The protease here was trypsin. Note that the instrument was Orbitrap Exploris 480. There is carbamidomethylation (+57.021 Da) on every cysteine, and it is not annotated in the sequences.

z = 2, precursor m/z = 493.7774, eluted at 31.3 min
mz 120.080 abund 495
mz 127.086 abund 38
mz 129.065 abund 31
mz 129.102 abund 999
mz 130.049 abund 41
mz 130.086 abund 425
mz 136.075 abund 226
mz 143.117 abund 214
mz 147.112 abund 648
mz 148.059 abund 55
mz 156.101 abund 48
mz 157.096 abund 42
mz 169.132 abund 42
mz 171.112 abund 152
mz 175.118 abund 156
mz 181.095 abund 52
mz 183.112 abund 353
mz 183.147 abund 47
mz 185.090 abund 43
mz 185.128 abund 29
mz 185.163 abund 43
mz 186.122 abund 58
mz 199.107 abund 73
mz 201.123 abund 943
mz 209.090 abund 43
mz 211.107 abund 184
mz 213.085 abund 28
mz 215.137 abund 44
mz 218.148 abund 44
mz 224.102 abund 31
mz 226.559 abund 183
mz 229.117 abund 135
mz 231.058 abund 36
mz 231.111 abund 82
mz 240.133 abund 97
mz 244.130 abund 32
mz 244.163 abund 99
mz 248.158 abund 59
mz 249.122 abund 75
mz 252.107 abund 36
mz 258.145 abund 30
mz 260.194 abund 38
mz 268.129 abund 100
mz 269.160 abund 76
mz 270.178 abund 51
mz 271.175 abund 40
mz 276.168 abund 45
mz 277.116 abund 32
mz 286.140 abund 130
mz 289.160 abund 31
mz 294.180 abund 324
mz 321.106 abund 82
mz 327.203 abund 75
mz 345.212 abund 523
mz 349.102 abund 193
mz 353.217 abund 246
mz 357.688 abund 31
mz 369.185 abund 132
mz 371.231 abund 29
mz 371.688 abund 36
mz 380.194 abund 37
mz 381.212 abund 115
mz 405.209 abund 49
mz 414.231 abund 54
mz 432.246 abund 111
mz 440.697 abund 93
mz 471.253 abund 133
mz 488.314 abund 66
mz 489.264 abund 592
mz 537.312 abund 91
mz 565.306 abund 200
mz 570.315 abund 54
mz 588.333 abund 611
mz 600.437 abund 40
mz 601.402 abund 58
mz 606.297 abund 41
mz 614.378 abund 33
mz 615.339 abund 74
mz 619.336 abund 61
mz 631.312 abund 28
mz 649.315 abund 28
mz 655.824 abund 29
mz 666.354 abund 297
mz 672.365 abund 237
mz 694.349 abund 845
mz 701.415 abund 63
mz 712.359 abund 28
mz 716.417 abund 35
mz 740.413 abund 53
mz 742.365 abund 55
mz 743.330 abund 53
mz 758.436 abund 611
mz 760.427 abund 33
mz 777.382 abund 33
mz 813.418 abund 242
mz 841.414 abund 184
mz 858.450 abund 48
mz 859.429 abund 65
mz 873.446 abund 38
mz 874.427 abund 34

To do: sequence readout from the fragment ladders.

Taking the precursor at m/z 493.7774 with its charge of 2+, we get a neutral mass of 985.540 Da.

y ladder from the C-terminus, baseline water + proton = 19.018:
y1 147.112: +128.094 = K
y2 248.158: +101.046 = T
y3 345.212: +97.054 = P
y4 432.246: +87.034 = S
y5 489.264: +57.018 = G
y6 588.333: +99.069 = V
y7 701.415: +113.082 = L/I
y8 758.436: +57.021 = G
MH+ - last y ion: 228.11 = a gap that may be D + L/I, or E + V, or M + P (this step gives no order)

The b series goes from the N-terminus, and its starting value is a proton (1.007):
b2 229.117: +228.110 = a gap that may be D + L/I, or E + V, or M + P (this step gives no order)
b3 286.140: +57.023 = G

Sequence with mass gaps: <228.110>GLVGSPTK. I and L are not distinguished.

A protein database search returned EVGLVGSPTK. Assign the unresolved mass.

228.110 Da is EV, whose residues add up to 228.111.
Its calculated mass is 985.544 Da, and the precursor gives 985.540.

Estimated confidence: 0.99
Labelled peaks:
* 129.102 = y1-H2O
* 201.123 = a2
* 147.112 = y1
* 588.333 = y6
* 758.436 = y8
* 489.264 = y5
* 345.212 = y3
* 130.086 = y1-NH3
* 211.107 = b2-H2O
* 229.117 = b2
* 471.253 = y5-H2O
* 286.140 = b3
* 381.212 = b4-H2O
* 432.246 = y4
* 268.129 = b3-H2O
* 327.203 = y3-H2O
* 701.415 = y7
* 248.158 = y2
* 414.231 = y4-H2O
* 270.178 = internal VGL
* 244.130 = internal VGS
* 258.145 = a3